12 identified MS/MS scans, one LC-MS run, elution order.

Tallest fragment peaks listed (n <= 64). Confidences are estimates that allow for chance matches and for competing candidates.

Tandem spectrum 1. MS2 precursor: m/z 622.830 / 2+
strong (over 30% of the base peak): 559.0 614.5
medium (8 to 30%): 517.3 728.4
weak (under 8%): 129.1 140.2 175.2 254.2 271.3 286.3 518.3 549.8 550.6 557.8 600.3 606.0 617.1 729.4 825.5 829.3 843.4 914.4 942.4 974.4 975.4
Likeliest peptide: NRMDSPQIRK
Match confidence: 99%
Not ruled out: none found
Mods: none
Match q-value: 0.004
Labelled peaks: b2-NH3 (254.2); b4 (517.3); b4 isotope (518.3); b9++ (549.8); y6 (728.4); y6 isotope (729.4); b7 (829.3); b8 (942.4); y8 (974.4); y8 isotope (975.4)

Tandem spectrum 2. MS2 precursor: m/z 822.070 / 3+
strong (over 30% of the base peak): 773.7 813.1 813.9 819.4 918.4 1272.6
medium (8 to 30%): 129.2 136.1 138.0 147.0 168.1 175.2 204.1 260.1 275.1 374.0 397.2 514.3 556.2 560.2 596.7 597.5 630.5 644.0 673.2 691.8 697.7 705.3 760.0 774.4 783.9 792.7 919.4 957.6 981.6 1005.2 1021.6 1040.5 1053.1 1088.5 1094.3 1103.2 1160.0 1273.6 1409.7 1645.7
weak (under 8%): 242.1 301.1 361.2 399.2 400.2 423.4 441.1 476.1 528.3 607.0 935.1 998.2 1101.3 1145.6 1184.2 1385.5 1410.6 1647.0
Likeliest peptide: SSSEPSRVGVNGDHHVPGNQYLK
Match confidence: 90%
Not ruled out: none found
Mods: none
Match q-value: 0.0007
Labelled peaks: immonium Y (136.1); y1 or a2 (147.0); b2 (175.2); y2-H2O (242.1); y2 (260.1); y3 (423.4); y9++ (528.3); y10++ (596.7); b14++ or y6-NH3 (705.3); b15++ or b22+++ (773.7); y7 (819.4); y8 (918.4); y8 isotope (919.4); b19++ (957.6); b20++ (1021.6); b21++ (1103.2); y21++ (1145.6); b22++ (1160.0); b13 (1272.6); b13 isotope (1273.6); b14 (1409.7); b14 isotope (1410.6); b16 (1645.7)

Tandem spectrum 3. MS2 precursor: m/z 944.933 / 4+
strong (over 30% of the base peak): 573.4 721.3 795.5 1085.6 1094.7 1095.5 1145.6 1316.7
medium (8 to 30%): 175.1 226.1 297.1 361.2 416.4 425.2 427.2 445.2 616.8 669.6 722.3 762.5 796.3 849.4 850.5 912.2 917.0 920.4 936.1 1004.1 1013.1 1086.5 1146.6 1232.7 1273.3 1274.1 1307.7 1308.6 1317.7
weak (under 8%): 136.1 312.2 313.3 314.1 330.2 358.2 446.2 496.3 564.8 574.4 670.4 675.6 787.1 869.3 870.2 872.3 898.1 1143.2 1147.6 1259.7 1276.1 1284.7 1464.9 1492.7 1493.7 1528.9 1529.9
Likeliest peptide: SSEPVREDSSGM[Oxidation]HHENQTYPPYSPQAQPQAIHR
Match confidence: 90%
Not ruled out: none found
Mods: oxidation on M12
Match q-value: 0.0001
Labelled peaks: immonium Y (136.1); y1 (175.1); y2 (312.2); y6++ (361.2); y3 (425.2); y4 (496.3); y10++ (573.4); y11++ (616.8); y6 (721.3); y6 isotope (722.3); b20+++ (762.5); y14++ (795.5); y7 (849.4); y7 isotope (850.5); y8 (920.4); b18-H2O++ (1004.1); b18++ (1013.1); b19-H2O++ (1085.6); b19++ or b29+++ (1094.7); b20++ (1143.2); y10 (1145.6); y10 isotope (1146.6); y11 (1232.7); b22++ (1273.3); b23-H2O++ (1307.7); b23++ (1316.7); y13 (1492.7); b27++ (1528.9)

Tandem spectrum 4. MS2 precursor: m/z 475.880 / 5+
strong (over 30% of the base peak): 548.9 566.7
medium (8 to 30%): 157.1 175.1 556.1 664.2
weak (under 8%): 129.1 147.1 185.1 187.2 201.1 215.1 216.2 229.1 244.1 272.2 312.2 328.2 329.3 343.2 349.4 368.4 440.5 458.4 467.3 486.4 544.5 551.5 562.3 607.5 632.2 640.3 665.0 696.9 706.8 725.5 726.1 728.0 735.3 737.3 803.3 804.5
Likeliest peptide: LAGAQLRPPPMRPVRPVVQHR
Match confidence: 90%
Not ruled out: none found
Mods: none
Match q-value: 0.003
Labelled peaks: y1 (175.1); b2 (185.1); y2 (312.2); y9++ (544.5); y14+++ (556.1); b11++ (566.7); y6 (735.3)

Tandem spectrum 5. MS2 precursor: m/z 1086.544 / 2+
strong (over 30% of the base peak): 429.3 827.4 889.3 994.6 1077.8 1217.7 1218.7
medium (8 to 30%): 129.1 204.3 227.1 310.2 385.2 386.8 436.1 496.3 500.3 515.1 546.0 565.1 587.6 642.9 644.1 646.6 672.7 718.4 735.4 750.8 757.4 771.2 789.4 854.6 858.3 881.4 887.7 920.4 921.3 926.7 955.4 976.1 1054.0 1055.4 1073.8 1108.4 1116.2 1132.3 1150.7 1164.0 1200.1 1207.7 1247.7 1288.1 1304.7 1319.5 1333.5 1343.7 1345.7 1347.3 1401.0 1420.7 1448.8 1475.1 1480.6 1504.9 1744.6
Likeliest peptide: ALPESAEEQPSLYEKAPQGK
Match confidence: 99%
Not ruled out: none found
Mods: none
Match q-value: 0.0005
Labelled peaks: y1-H2O (129.1); y4 (429.3); y5 (500.3); y7 (757.4); b8 (827.4); y16++ (881.4); y8 (920.4); b9 (955.4); y18++ (994.6); precursor-H2O++ (1077.8); y11 (1217.7); y11 isotope (1218.7); y12 (1345.7)

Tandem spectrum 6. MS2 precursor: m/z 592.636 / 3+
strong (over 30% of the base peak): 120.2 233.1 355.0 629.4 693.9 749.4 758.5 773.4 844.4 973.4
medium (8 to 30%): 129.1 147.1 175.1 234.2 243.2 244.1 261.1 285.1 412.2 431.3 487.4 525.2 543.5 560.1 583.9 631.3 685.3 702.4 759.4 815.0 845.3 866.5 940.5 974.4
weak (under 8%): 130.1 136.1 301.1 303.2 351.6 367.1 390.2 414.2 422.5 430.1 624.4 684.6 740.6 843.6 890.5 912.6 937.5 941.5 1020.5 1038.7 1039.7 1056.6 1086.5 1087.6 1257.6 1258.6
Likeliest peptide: FLEEGNLEAAAAEKQR
Match confidence: 99%
Not ruled out: none found
Mods: none
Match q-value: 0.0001
Labelled peaks: immonium F (120.2); y1 (175.1); a2 (233.1); b2-H2O (243.2); b2-NH3 (244.1); b2 (261.1); y2-H2O (285.1); y2 (303.2); y6++ (351.6); b3 (390.2); y3 (431.3); y9++ (487.4); y4 (560.1); y12++ (629.4); y5 (631.3); y6-NH3 or y13-NH3++ (685.3); y13++ (693.9); y6 (702.4); y14-H2O++ (749.4); y14++ (758.5); y7 (773.4); y15++ (815.0); y8 (844.4); y8 isotope (845.3); y9 (973.4); y9 isotope (974.4); y10 (1086.5); y10 isotope (1087.6); y12 (1257.6); y12 isotope (1258.6)

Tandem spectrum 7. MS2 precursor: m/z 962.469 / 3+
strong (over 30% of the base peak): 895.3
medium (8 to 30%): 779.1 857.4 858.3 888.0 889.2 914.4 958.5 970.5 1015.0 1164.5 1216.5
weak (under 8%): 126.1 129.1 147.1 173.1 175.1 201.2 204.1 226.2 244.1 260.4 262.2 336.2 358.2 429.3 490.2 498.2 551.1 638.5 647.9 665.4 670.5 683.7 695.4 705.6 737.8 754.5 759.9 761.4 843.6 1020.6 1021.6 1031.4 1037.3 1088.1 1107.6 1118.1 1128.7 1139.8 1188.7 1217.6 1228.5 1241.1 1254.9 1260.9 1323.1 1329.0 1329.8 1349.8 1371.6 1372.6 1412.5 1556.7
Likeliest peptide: SDPGWERSDSVLPASHGHLPQAGSLER
Match confidence: 90%
Not ruled out: none found
Mods: none
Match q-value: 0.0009
Labelled peaks: y8++ (429.3); b12++ (665.4); y15++ (779.1); y8 (857.4); y8 isotope (858.3); y25+++ (895.3); b18++ (958.5); y9 (970.5); b19++ (1015.0); y20-H2O++ (1020.6); y11 (1164.5); b11 (1216.5); b11 isotope (1217.6); y13-NH3 (1371.6); y15 (1556.7)

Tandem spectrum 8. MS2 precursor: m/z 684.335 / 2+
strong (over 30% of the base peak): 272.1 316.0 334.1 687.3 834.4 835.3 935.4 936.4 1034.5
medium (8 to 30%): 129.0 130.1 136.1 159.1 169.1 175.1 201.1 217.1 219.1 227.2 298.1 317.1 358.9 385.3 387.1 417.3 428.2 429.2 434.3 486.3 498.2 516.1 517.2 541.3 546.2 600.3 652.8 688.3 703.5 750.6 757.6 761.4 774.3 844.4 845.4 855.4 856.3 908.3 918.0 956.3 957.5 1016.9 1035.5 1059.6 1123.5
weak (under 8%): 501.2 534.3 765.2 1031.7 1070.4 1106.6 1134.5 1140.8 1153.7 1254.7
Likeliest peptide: EGM[Oxidation]VTFSNTLPR
Match confidence: 99%
Not ruled out: none found
Mods: oxidation on M3
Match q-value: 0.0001
Labelled peaks: a2 (159.1); y1 (175.1); y2 (272.1); b3-H2O (316.0); b3 (334.1); y3 (385.3); y4 (486.3); b5-H2O (516.1); b5 (534.3); y5 (600.3); y6 (687.3); y6 isotope (688.3); y7 (834.4); y7 isotope (835.3); y8 (935.4); y8 isotope (936.4); y9 (1034.5); y9 isotope (1035.5)

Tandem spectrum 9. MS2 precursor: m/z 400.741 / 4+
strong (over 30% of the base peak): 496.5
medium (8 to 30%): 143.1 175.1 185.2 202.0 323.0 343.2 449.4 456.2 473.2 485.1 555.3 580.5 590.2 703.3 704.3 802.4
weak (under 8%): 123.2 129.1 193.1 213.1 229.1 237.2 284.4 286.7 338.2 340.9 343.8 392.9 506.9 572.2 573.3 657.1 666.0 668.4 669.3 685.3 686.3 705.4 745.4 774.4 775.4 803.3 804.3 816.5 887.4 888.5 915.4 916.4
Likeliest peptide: KQASESGKVIVLVNK
Match confidence: 90%
Not ruled out: none found
Mods: none
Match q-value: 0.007
Labelled peaks: a2 (229.1); y4++ (237.2); y5++ (286.7); y6++ or y3-NH3 (343.2); y7++ (392.9); b9-H2O++ (449.4); y4-NH3 (456.2); y4 (473.2); y5-NH3 or b11-H2O++ (555.3); y5 (572.2); y6-NH3 (668.4); y6 (685.3); b8 (816.5); b9 (915.4); b9 isotope (916.4)

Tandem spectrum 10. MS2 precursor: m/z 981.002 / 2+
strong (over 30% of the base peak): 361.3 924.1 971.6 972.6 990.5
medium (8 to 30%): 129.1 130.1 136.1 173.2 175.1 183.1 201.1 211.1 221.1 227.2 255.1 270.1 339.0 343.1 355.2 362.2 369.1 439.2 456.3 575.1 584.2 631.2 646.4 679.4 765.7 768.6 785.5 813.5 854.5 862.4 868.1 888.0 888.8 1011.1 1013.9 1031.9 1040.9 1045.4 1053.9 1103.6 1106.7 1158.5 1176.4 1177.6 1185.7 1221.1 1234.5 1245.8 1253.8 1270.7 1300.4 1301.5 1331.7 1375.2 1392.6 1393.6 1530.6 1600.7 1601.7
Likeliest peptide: DRLALSEADSLVQSDVSR
Match confidence: 90%
Not ruled out: none found
Mods: none
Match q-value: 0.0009
Labelled peaks: y1 (175.1); b2-NH3 (255.1); y3-H2O (343.1); y3 (361.3); y3 isotope (362.2); b4-NH3 (439.2); b4 (456.3); b7 (785.5); y9 (990.5); y11-H2O (1158.5); y11 (1176.4); b12 (1270.7); y13 (1392.6); y13 isotope (1393.6); b15 (1600.7); b15 isotope (1601.7)

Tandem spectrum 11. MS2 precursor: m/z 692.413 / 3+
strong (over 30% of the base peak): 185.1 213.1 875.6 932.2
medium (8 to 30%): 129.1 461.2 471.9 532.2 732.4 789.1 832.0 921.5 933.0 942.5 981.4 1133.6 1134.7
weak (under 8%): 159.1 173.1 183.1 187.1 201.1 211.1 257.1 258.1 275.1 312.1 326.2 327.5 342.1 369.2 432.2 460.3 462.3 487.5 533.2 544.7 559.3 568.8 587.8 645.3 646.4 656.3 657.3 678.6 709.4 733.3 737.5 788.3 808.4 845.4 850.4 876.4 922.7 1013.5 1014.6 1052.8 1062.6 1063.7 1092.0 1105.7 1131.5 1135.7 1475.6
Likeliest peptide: LVLSSPRPVLAPLSIAGEQK
Match confidence: 99%
Not ruled out: none found
Mods: none
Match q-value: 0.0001
Labelled peaks: y1-H2O or y2-H2O++ (129.1); a2 (185.1); b2 (213.1); y2-H2O (257.1); y2-NH3 (258.1); y2 (275.1); b3 (326.2); y4 (461.2); y4 isotope (462.3); y9++ (471.9); y5 (532.2); y5 isotope (533.2); y6 (645.3); y7 (732.4); y7 isotope (733.3); y15++ (788.3); y16++ (832.0); y8 (845.4); b8 (850.4); y17++ (875.6); a9 (921.5); y18++ (932.2); y9 (942.5); y19++ (981.4); y10 (1013.5); b10 (1062.6); b10 isotope (1063.7); b11 (1133.6); b11 isotope (1134.7)

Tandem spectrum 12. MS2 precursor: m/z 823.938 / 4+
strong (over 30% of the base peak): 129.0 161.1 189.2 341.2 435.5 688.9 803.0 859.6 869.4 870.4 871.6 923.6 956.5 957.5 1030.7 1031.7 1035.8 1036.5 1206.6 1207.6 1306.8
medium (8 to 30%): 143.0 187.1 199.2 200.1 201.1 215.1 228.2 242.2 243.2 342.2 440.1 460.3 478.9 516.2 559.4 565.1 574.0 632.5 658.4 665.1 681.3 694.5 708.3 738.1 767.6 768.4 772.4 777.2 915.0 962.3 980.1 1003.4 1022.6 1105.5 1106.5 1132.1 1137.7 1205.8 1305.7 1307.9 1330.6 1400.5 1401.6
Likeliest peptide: TSPTFFPKDVLTLQLEVLMETDSRLHFK
Match confidence: 90%
Not ruled out: none found
Mods: none
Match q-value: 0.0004
Labelled peaks: y1-H2O (129.0); a2 (161.1); b2 (189.2); b5-H2O (516.2); y10++ (632.5); b6 (681.3); y11++ (688.9); y13++ (803.0); y14++ (859.6); y15++ (923.6); y16++ (980.1); y17++ (1030.7); y26+++ (1035.8); y22++ (1306.8)

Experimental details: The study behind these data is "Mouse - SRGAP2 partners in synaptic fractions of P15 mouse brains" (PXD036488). The analysed material came from Mus musculus. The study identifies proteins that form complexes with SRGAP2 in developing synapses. Synaptic membranes were prepared by subcellular fractionation and solubilised in CHAPS, then co-immunoprecipitated with antibody cross-linked to protein G magnetic beads. Proteins were digested on the beads with trypsin/LysC and desalted on C18 StageTips. LC-MS/MS was run on an Orbitrap Fusion. Sample details: strain: Swiss; material: brain synaptic membrane fraction; time: postnatal day 15; extract: co-immunoprecipitation, on-bead tryptic digest. Proteolysis was carried out with trypsin. Spectra were acquired by HCD fragmentation; the instrument was Orbitrap Fusion. Fragment masses are of low resolution, good to about 0.5 m/z.